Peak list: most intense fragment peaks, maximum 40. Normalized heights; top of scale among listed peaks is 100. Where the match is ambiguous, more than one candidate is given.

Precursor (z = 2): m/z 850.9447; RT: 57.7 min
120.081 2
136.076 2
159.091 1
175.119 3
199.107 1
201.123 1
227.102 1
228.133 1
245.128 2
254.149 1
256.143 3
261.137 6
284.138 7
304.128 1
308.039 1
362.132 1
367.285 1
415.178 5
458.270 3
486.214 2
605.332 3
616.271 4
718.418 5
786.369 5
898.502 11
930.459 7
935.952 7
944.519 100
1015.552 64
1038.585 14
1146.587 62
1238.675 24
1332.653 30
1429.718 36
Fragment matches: y1 +R at 175.119 | y4 +PSV at 458.270 | y5 +F at 605.332 | y6 +L at 718.418 | y8 +PE at 944.519 | y9 +A at 1015.552 | y10 +M at 1146.587 | y11 +W at 1332.653 | y12 +P at 1429.718 | b3-H2O at 254.149 | internal PE-CO at 199.107 | internal PE at 227.102 | internal FP at 245.128 | internal PW-CO at 256.143 | internal PW at 284.138 | internal PWM at 415.178 | internal PWMA at 486.214 | immonium F at 120.081 | immonium W at 159.091
Possible peptides:
- GTLPWMAPELFPSVR (high)
Molecular formula: C80H121N19O20S
Calculated mass: 1699.8756 Da
Mass error: -0.4 ppm
Intensity explained: 79%
Protein match: Protein kinase domain-containing protein (PPAR00522_LOCUS4293, A0A7S0YBU5)
Precursor neutral mass: 1699.875 Da
Order taken from the database: G1-L3, P8-E9, P12-V14

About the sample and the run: The sample was prepared from Polytomella sp. SAG 198.80. Conditions of this sample: strain: SAG 198.80; material: cells; medium: HBP medium with butyrate (1 gC/L); time: exponential growth phase. Digested with trypsin. Data acquired on Q Exactive HF.